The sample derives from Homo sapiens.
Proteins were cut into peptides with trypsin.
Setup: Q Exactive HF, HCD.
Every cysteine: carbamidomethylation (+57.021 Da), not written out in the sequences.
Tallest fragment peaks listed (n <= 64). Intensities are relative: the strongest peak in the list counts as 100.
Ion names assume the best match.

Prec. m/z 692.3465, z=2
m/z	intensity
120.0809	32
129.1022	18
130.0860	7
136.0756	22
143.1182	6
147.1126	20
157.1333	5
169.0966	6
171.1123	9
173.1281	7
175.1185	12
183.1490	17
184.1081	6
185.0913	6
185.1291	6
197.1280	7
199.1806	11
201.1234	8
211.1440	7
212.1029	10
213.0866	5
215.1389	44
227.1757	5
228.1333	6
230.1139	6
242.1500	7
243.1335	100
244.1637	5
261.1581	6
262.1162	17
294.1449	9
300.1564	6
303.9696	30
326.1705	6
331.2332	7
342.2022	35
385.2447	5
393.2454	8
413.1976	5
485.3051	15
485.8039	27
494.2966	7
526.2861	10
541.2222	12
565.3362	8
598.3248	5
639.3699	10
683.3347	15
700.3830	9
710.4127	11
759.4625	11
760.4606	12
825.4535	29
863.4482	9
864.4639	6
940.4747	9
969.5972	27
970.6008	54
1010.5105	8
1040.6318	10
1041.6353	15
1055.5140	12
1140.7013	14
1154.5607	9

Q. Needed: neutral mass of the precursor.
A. The neutral mass is 1382.678 Da, from (m/z − 1.00728) × 2.

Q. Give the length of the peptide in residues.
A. The peptide is 12 residues long.

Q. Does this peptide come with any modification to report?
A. No.

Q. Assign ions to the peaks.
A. y1 +K = 147.1126; y3 +FV = 393.2454; y4 +T = 494.2966; y5 +A = 565.3362; y7 +PY = 825.4535; y8 +D = 940.4747; y9 +D = 1055.5140; y10 +V = 1154.5607; b2 +QT = 230.1139; y1-H2O = 129.1022; y1-NH3 = 130.0860; b2-H2O = 212.1029; b2-NH3 = 213.0866; b5-H2O = 541.2222; precursor-H2O++ = 683.3347; imm. F = 120.0809; imm. Y = 136.0756

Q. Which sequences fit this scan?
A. QTVDDPYATFVK
Match confidence: 0.99

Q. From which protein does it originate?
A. Cofilin-1 (CFL1, P23528), residues 62 to 73.